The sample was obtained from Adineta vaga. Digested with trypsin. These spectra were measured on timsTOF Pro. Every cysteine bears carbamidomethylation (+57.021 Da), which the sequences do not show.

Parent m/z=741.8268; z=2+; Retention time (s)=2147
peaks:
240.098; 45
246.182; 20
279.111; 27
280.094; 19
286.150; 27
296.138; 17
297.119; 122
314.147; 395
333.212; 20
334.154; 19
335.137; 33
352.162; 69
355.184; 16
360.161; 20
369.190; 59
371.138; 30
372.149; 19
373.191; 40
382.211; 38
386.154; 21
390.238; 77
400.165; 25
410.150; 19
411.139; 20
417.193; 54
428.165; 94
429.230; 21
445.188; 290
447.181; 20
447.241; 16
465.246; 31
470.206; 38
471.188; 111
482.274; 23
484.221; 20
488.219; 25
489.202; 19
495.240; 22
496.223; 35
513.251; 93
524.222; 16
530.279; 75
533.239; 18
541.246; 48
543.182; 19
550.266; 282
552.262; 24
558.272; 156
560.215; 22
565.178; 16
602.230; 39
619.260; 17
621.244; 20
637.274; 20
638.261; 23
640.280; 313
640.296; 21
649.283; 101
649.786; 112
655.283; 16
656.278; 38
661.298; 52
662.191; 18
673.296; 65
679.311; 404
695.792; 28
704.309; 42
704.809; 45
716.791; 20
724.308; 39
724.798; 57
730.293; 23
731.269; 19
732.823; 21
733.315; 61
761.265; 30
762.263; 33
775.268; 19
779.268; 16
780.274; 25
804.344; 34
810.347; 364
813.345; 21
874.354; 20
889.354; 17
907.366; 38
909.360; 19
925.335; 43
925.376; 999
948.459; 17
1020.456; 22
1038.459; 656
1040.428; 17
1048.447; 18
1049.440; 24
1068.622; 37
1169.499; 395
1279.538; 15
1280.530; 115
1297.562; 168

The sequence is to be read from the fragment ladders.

With m/z 741.8268 and charge 2+, the precursor has a neutral mass of 1481.639 Da.

From the C-terminus, the y series, with water plus one proton (19.018) as its origin:
y2 246.182: +227.164 = maybe K + V; order not shown
y3 333.212: +87.030 = S
y4 390.238: +57.026 = G
y5 550.266: +160.028 = C(+57.02)
y6 679.311: +129.045 = E
y7 810.347: +131.036 = M
y8 925.376: +115.029 = D
y9 1038.459: +113.083 = L/I
y10 1169.499: +131.040 = M
y11 1297.562: +128.063 = Q
Difference between MH+ and the last y ion: 185.08 = maybe A + N, or G + Q; order not shown

b ladder (N-terminus first), start = proton (1.007):
b(n) 314.147: +313.140 = a gap, left open
b(n) 445.188: +131.041 = M
b(n) 558.272: +113.084 = L/I
b(n) 673.296: +115.024 = D
b(n) 804.344: +131.048 = M

These steps get as far as (185.08 Da)QMLDMECGS(227.164 Da), leaving the gaps open. Mass does not tell L from I, so L stands for either.

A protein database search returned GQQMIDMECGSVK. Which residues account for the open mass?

185.08 Da is GQ, whose residues add up to 185.080.
227.164 Da is VK, whose residues add up to 227.163.
The peptide's calculated mass is 1481.631 Da.

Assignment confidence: 99%
Labelled peaks: 246.182 (y2), 286.150 (a3), 296.138 (b3-H2O), 297.119 (b3-NH3), 314.147 (b3), 333.212 (y3), 360.161 (internal MID), 373.191 (internal QMI), 390.238 (y4), 417.193 (a4), 428.165 (b4-NH3), 445.188 (b4), 488.219 (internal QMID), 489.202 (internal IDME), 530.279 (a5), 533.239 (y5-NH3), 541.246 (b5-NH3), 550.266 (y5), 558.272 (b5), 640.280 (y11-H2O++), 649.283 (y11++), 649.786 (y11++ isotope), 655.283 (b6-H2O), 656.278 (b6-NH3), 661.298 (y6-H2O), 673.296 (b6), 679.311 (y6), 704.309 (y12-H2O++), 704.809 (y12-NH3++), 732.823 (precursor-H2O++), 733.315 (precursor-NH3++), 804.344 (b7), 810.347 (y7), 907.366 (y8-H2O), 925.376 (y8), 1020.456 (y9-H2O), 1038.459 (y9), 1169.499 (y10), 1279.538 (y11-H2O), 1280.530 (y11-NH3), 1297.562 (y11)